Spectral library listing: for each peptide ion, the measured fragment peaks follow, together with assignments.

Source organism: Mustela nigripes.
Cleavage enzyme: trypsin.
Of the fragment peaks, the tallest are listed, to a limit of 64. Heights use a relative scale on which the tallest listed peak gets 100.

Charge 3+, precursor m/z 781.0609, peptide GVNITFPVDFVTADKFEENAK
```text
173.128 6
183.114 11
185.092 9
197.129 20 "int(PV)"
200.139 62 "y2-H2O"
201.123 8 "y2-NH3"
218.150 10 "y2"
221.129 26 "int(TF-CO)"
226.119 8
228.134 23 "int(NI)"
233.164 8
245.128 12 "int(FP)"
249.123 13 "int(TF)"
262.152 7
271.140 100 "b3"
311.171 20 "int(NIT-H2O)"
312.155 55 "int(PVD)"
329.182 11 "int(NIT)"
332.193 11 "y3"
339.204 7
344.196 7 "int(FPV)"
356.231 12 "a4"
384.223 8 "b4"
431.227 12
459.223 43 "int(FPVD)"
461.234 10 "y4"
462.193 11
468.248 7 "b5-NH3"
485.276 8 "b5"
530.295 8
558.293 14 "int(PVDFV)"
590.282 10 "y5"
614.331 7 "b6-H2O"
659.343 7 "int(PVDFVT)"
699.849 7 "y12²⁺"
700.355 8 "y12²⁺ isotope"
737.339 13 "y6"
749.409 6
757.362 16 "y13²⁺"
763.368 6
795.485 8
806.894 8 "y14²⁺"
846.413 8 "y15-H2O²⁺"
855.422 89 "y15²⁺"
865.440 19 "y7"
928.958 24 "y16²⁺"
961.573 17
979.484 10 "y17²⁺"
980.001 11
980.469 25 "y8"
1051.507 22 "y9"
1071.633 7
1098.644 9
1099.626 11
1152.552 72 "y10"
1251.619 32 "y11"
1398.689 23 "y12"
1422.480 8
1513.718 26 "y13"
1612.789 10 "y14"
1613.789 11 "y14 isotope"
1709.858 21 "y15"
1710.830 21
1711.810 9
```
Confidence: secure

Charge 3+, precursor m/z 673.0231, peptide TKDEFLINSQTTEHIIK
```text
170.060 3
173.129 100
175.119 3
186.124 3
199.181 26
201.124 83
202.084 4
216.101 4
227.177 10
230.150 6 "b2"
243.135 3
244.166 19
245.078 7
260.197 5 "y2"
269.186 4
314.208 28
331.198 9
370.208 6
388.220 10
392.145 13
469.201 3
505.232 6
510.343 7 "y4"
516.246 3
574.299 11
582.286 6
602.859 3
621.292 5 "b5"
633.336 3
644.322 13
657.268 3
661.330 16
664.370 3
706.368 3
716.360 4 "b6-H2O"
734.364 15 "b6"
735.379 10
740.432 7 "y6"
770.354 3
771.368 4
772.369 6
789.387 19
796.395 7
797.413 6
798.348 3
819.441 3
841.478 12 "y7"
847.455 7 "b7"
883.419 4
900.420 9
918.430 56
952.518 4 "y8-NH3"
970.551 4
987.493 3
1014.521 3
1030.538 3
1031.518 47
1056.568 6 "y9"
1124.523 4
1127.581 3
1144.600 36
1145.602 36
1154.592 3
1170.615 8 "y10"
```
Confidence: secure